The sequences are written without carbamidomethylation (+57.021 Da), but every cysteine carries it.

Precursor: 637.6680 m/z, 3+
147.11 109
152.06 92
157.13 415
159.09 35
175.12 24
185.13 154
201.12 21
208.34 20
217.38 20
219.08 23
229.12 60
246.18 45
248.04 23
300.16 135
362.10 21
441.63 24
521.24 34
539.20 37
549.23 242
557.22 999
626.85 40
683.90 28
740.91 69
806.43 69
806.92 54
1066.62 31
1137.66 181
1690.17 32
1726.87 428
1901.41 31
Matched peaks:
147.11	y1
157.13	a2
185.13	b2
201.12	internal LD-CO
229.12	internal LD
246.18	y2
300.16	b3
362.10	internal DMD
626.85	y11++
740.91	y13++
806.43	y14++
1066.62	y9
1137.66	y10
1726.87	y15
First choice: ALDMDLDAPLRPDEIVK, 99%
Modifications: none | Elemental formula: C83H139N21O28S | Error: +0.1 ppm | Bonds covered: 8 of 16 | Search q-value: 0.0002 | Source protein: AP-3 complex subunit delta (apd-3, O16637) | Taxon: Caenorhabditis elegans | Precursor neutral mass: 1909.982 Da | Order taken from the database: A1-L2, D5-L6, P9-I15

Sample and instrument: The sample under study is from Caenorhabditis elegans. Conditions of this sample: material: whole worm lysate, RNA bait pulldown; time: gravid adult; medium: NGM plates with E. coli HB101. The digesting enzyme was trypsin. The spectra were recorded on Q Exactive. Peaks come from MaxQuant's processed lists, in which most multiply charged fragments are given as 1+.